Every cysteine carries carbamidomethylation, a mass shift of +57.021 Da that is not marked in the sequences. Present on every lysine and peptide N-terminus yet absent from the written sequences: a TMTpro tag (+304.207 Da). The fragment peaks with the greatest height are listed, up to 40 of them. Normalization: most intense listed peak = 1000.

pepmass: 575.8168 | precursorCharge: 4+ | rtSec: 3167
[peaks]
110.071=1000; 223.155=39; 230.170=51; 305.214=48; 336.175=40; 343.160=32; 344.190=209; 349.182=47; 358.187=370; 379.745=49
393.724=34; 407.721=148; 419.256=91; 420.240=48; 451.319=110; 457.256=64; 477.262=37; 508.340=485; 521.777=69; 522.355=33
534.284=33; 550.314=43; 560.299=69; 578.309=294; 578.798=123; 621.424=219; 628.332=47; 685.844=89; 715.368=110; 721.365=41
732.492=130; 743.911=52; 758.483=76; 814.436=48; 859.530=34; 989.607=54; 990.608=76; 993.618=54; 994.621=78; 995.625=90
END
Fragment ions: {"y1 +K": 451.32, "y2 +G": 508.34, "y3 +I": 621.42, "y4 +H": 758.48, "y4^2": 379.75, "y5 +T": 859.53, "y11^2": 743.91, "b1 +D": 420.24, "b2 +G": 477.26, "b3 +T": 578.31, "b4 +H": 715.37, "b4^2": 358.19, "b5 +V": 814.44, "b5^2": 407.72, "b6^2 +V": 457.26, "b7^2 +E": 521.78, "b8^2 +N": 578.80, "b9^2 +V": 628.33, "b10^2 +D": 685.84, "b11^2 +A": 721.37, "b3-H2O": 560.30, "b4-H2O^2": 349.18, "a3": 550.31, "int(VEN)": 343.16, "H immonium": 110.07, "tag ion": 305.21}
Top hit: DGTHVVENVDATHIGK (confidence 99%)
Elemental formula: C87[13C]14H164N24[15N]4O32; Precursor mass error: -1.6 ppm; Backbone bonds with an ion: 15 of 15; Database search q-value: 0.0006; Precursor neutral mass: 2299.238 Da

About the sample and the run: The sample was obtained from Homo sapiens. The proteins underwent trypsin digestion. Precursors were fragmented using HCD; instrument: Orbitrap Exploris 480.